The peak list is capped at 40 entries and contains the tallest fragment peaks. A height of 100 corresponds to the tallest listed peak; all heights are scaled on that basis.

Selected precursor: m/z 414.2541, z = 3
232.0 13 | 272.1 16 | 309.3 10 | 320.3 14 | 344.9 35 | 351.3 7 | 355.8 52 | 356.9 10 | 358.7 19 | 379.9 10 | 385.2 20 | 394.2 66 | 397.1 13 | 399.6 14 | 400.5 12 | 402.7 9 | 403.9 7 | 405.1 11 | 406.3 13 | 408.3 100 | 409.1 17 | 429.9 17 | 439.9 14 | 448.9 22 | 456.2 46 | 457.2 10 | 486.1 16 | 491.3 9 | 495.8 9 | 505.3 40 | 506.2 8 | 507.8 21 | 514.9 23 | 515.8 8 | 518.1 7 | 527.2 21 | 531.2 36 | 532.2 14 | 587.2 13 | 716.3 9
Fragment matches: 355.8 (b7^2), 505.3 (b10^2), 531.2 (y5), 344.9 (y3), 448.9 (b9^2), 439.9 (b9-H2O^2), 532.2 (y5+i), 320.3 (b6^2), 232.0 (y2), 351.3 (y7^2)
Likeliest peptide: GRVINVASVLGR 98%
Mods: none | Molecular formula: C53H97N19O15 | Calculated monoisotopic mass: 1239.7412 Da | Error: -0.5 ppm | Cleavages seen: 5 of 11 | Observed mass: 1239.740 Da | Order taken from the database: G1-N5, S8-V9, G11-R12

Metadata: The sample: material: liver. Proteolysis: trypsin. These are CID spectra. MS2 resolution: low (0.5 m/z tolerance).